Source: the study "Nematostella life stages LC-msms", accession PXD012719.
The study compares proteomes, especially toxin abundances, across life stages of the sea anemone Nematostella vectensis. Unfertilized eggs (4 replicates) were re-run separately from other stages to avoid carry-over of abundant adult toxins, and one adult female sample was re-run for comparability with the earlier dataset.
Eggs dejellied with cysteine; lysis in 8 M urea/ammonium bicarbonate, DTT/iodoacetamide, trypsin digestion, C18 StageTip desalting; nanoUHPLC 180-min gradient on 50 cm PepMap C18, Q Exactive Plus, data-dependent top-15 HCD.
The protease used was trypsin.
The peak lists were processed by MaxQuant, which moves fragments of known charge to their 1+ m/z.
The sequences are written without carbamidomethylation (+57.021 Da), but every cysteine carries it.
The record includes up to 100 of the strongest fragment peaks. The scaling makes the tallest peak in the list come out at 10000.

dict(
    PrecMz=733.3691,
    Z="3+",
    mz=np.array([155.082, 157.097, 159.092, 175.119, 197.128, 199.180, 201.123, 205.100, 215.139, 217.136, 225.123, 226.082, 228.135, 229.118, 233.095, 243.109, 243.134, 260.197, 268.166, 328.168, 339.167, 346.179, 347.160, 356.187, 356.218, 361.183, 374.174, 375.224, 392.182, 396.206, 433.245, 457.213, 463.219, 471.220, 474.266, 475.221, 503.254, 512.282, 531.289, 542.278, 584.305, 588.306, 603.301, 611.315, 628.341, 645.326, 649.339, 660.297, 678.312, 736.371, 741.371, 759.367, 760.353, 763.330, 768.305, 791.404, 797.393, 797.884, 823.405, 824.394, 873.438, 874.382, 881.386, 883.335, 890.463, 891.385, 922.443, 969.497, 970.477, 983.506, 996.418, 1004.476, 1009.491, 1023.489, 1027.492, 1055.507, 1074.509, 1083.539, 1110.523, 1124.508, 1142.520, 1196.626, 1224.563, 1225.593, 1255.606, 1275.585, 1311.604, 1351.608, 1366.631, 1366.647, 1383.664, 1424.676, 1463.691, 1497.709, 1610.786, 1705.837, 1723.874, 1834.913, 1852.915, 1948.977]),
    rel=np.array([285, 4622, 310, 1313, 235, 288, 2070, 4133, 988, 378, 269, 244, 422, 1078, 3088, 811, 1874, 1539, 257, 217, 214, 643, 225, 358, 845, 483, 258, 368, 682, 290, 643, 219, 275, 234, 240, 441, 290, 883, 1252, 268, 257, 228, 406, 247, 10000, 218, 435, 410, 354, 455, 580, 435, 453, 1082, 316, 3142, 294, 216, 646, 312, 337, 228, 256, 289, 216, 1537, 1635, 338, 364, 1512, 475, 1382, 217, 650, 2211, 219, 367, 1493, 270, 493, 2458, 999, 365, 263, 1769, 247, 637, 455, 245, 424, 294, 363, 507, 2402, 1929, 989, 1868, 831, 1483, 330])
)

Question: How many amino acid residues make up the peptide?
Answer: Length: 19 residues.

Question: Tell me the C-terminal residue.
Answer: Lysine, K.

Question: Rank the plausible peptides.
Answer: {"TMLELLNQLDGFSSHHDIK": "99%"}

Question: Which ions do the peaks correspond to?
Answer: 205.100 -> a2, 233.095 -> b2, 260.197 -> y2, 328.168 -> b3-H2O, 346.179 -> b3, 356.218 -> internal LEL, 374.174 -> internal MLE, 375.224 -> y3, 457.213 -> b4-H2O, 471.220 -> internal NQLD, 475.221 -> b4, 512.282 -> y4, 588.306 -> b5, 649.339 -> y5, 736.371 -> y6, 797.393 -> y14-NH3++, 823.405 -> y7, 970.477 -> y8, 983.506 -> y17++, 1009.491 -> y9-H2O, 1027.492 -> y9, 1124.508 -> y10-H2O, 1142.520 -> y10, 1255.606 -> y11, 1366.631 -> y12-NH3, 1383.664 -> y12, 1497.709 -> y13, 1610.786 -> y14, 1723.874 -> y15, 1834.913 -> y16-H2O, 1852.915 -> y16, 1948.977 -> y17-NH3